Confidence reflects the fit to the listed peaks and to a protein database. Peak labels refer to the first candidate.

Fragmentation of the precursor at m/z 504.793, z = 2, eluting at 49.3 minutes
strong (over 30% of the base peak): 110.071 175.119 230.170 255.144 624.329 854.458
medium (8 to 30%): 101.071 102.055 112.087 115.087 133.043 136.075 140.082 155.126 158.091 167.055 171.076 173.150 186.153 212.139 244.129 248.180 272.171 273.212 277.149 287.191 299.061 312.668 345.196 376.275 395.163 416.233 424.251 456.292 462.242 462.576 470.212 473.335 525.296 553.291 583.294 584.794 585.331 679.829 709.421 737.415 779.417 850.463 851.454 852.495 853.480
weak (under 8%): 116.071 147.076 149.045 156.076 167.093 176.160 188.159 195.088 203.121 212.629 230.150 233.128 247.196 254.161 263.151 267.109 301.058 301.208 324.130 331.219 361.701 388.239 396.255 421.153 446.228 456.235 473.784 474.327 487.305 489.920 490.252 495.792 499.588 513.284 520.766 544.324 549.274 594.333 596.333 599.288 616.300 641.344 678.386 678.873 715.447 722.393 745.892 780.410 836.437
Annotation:
y_1 +R	175.119
y_2 +P	272.171
y_4 +AL	456.292
y_5 +E	585.331
y_6 +H	722.393
y_6^2	361.701
b_1 +[+229.1629]-G	287.191
b_2 +H	424.251
b_3 +E	553.291
b_4 +A	624.329
b_4^2	312.668
b_5 +L	737.415
y_1-17	158.091
y_2-18	254.161
y_2-17	255.144
a_2	396.255
a_3	525.296
a_4	596.333
a_5	709.421
p-18^2	495.792
immonium E	102.055
immonium H	110.071
immonium R-17	112.087
whole tag	230.170
Interpretation: [+229.1629]-GHEALPR (98%)
Mods: a TMT 6/10/11-plex tag on the N-terminus
Calculated monoisotopic mass: 1007.5715 Da
Bond coverage: 6 of 6
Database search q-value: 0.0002
Precursor neutral mass: 1007.571 Da
Termini: one end was not made by the enzyme
Residues the ladder does not order: none

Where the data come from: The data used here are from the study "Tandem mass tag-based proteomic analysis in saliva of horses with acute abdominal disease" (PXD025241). The origin of the sample is Equus caballus. Sample conditions: material: saliva; mixed conditions: acute abdominal disease and healthy horses with pooled internal standard. Protease: trypsin. MS used: Q Exactive Plus.